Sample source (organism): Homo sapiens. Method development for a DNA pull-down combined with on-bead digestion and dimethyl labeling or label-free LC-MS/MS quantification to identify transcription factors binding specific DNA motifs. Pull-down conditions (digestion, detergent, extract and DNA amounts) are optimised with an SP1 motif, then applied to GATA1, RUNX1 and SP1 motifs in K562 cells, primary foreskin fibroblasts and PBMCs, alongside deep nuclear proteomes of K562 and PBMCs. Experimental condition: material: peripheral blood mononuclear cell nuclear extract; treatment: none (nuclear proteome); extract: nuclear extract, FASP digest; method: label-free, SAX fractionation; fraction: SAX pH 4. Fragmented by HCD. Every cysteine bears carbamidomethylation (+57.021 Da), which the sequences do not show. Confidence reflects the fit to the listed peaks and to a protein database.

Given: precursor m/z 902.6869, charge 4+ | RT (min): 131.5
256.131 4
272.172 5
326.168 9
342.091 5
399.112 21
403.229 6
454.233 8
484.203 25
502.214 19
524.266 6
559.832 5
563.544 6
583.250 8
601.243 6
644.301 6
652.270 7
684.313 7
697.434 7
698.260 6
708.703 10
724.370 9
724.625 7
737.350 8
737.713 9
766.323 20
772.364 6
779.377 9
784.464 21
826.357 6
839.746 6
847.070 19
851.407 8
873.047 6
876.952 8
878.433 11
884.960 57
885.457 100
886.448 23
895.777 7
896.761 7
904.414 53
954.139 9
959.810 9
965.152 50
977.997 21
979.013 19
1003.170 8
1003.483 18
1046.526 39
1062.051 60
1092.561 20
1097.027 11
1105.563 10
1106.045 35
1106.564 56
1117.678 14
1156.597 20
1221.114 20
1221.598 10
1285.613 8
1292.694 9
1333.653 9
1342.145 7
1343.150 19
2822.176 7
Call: EDDGIANPLDQETSPASVPNHESSPHVSQALLPR
How sure: very likely, 90%
Alternative assignments: none in contention
Chemical formula: C152H239N45O57
Intensity explained: 39%
Backbone bonds with an ion: 10 of 33
Taxon: Homo sapiens
Explained peaks: 272.172 -> y2; 697.434 -> y6; 784.464 -> y7; 884.960 -> y16 2+; 977.997 -> y18 2+; 1062.051 -> y20 2+; 1105.563 -> y21 2+; 1342.145 -> y25 2+; 965.152 -> y27 3+; 1003.170 -> y28 3+; 601.243 -> b6; 1333.653 -> y25-NH3 2+; 342.091 -> b3-H2O; 399.112 -> b4-H2O; 698.260 -> b7-NH3; 256.131 -> int(SPA); 326.168 -> int(PLD); 652.270 -> int(PNHESS); 885.457 -> y16 2+ isotope